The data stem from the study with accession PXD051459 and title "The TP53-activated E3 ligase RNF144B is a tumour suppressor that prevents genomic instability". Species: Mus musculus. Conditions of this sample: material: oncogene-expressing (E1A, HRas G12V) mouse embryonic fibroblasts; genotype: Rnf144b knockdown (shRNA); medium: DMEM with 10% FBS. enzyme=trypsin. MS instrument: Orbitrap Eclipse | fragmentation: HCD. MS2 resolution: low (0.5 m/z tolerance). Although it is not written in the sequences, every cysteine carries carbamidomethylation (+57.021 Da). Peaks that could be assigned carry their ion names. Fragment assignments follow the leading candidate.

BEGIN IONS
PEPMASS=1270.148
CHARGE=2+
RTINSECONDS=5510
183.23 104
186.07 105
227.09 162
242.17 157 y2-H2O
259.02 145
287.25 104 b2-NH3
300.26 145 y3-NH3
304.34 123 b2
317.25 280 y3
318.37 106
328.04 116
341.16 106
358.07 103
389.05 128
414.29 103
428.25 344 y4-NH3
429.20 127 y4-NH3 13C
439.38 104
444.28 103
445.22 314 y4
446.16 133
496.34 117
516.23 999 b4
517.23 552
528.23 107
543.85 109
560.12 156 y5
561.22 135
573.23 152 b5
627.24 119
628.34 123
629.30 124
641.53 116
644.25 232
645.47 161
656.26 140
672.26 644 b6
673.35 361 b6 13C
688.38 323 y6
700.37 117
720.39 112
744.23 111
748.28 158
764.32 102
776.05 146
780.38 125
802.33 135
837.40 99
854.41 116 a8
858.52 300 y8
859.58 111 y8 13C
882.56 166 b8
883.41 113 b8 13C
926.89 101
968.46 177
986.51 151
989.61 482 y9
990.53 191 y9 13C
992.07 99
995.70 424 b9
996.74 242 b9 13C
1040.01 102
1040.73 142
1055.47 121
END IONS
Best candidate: RFPDGVPLLDPIDDMGIQDQGLK
Confidence: 0.99
Modifications: none; Monoisotopic mass: 2538.2788 Da; Bond coverage: 12 of 22; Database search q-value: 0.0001; Stretches of unproven order: R1-F2, P3-D4, P7-L8, D10-D14, G16-I17, G21-K23